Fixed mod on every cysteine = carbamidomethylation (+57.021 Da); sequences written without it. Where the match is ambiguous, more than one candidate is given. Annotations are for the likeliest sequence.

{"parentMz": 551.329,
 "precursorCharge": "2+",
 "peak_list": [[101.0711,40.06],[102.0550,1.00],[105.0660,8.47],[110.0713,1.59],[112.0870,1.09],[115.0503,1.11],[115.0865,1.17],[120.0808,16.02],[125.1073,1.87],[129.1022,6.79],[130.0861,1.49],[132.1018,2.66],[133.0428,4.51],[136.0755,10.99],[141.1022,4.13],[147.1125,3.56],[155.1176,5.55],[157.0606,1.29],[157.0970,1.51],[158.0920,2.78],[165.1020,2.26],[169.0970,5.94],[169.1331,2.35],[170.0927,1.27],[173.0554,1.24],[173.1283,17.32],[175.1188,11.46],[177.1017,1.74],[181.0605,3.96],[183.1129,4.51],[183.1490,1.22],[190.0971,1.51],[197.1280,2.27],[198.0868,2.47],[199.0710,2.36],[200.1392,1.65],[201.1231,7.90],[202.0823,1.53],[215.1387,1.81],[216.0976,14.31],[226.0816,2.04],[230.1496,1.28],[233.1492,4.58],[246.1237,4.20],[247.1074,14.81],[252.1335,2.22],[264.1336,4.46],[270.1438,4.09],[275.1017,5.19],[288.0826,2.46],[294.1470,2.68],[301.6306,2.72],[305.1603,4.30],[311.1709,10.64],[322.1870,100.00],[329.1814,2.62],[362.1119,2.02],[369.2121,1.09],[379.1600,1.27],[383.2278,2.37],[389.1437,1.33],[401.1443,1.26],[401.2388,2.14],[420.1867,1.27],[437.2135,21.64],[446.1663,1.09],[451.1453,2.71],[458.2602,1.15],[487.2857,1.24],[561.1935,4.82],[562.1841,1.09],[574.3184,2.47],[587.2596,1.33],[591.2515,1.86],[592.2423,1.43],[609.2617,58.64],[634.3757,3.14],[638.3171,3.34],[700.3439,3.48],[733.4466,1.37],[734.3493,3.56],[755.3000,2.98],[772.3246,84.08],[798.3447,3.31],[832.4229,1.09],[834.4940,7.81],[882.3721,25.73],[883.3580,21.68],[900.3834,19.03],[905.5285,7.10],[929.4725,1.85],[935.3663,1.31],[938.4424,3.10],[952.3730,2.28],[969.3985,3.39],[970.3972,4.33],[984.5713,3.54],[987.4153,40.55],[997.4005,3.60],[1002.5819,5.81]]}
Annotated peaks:
- 147.1125: y1 +K
- 634.3757: y6
- 733.4466: y7 +V
- 834.4940: y8 +T
- 905.5285: y9 +A
- 1002.5819: y10 +P
- 197.1280: b2 +VP
- 369.2121: b4 +AT
- 129.1022: y1-H2O
- 130.0861: y1-NH3
- 984.5713: y10-H2O
- 169.1331: a2
Rank 1: VPATVSSTVLK - 75%

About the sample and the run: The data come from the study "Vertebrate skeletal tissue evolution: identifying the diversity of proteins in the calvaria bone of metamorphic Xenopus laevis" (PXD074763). Biological source: Xenopus laevis. Experimental condition: material: calvaria bone (frontoparietal); time: stage NF60 (metamorphic tadpole). For digestion, trypsin was used. Mass spectrometer used: Q Exactive HF-X. Peaks come from MaxQuant's processed lists, in which most multiply charged fragments are given as 1+.